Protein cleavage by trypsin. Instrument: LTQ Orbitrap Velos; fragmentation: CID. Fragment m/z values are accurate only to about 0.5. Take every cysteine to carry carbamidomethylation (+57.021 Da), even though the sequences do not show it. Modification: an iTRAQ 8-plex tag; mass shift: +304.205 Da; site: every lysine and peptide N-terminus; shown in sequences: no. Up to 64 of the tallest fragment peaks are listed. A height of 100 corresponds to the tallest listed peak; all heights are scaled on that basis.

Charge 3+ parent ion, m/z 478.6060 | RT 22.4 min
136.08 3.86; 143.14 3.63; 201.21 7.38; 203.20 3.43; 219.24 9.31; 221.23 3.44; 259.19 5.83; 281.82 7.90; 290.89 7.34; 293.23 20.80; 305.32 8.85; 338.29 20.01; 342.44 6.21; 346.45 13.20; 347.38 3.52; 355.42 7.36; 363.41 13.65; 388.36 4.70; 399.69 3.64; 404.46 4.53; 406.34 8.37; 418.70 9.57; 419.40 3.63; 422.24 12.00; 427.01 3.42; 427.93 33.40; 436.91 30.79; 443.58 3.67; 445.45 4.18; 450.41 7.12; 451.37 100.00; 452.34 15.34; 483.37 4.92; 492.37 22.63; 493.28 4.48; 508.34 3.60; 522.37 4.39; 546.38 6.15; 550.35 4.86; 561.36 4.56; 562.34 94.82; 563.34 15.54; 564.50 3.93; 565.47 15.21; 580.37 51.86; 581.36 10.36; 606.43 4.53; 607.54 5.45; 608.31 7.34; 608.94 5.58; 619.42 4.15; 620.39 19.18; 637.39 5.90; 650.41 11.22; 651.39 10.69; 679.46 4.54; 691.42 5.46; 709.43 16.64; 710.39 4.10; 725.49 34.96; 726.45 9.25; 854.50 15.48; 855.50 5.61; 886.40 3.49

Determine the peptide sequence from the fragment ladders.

Precursor (3+) at m/z 478.6060: neutral mass 1432.796 Da.

Reading from the C-terminal end, the y series starts at water plus a proton (19.018):
y1 451.37: +432.35 = K(+304.21)
y2 580.37: +129.00 = E
y3 709.43: +129.06 = E
From: last y ion; to: whole peptide (MH+); difference: 724.37 = a stretch that the mass alone does not identify

b-ion series, N-terminus onward, starting at 1.007 (a proton):
b1 406.34: +405.33 = T with the terminal +304.21
b 562.34: +156.00 = a gap that fits R, or G + V (order open)
b 725.49: +163.15 = Y
b 854.50: +129.01 = E
Last b ion to whole peptide (MH+, less water): 561.29 = a gap that fits E + K(+304.21) (order open)

So far the sequence reads T[156.00]YEEK, with masses in place of the unread parts.

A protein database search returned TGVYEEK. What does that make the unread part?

- GV: calculated 156.090, observed 156.00
Its calculated mass is 1432.802 Da, and the precursor gives 1432.796.

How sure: secure
Peak annotations: [(136.08, "imm(Y)"), (363.41, "b4^2"), (406.34, "b1"), (418.70, "b5-H2O^2"), (427.93, "b5^2"), (436.91, "y4^2"), (451.37, "y1"), (452.34, "y1 13C"), (492.37, "b6^2"), (562.34, "b3"), (580.37, "y2"), (581.36, "y2 13C"), (691.42, "y3-H2O"), (709.43, "y3"), (710.39, "y3 13C"), (725.49, "b4"), (726.45, "b4 13C"), (854.50, "b5")]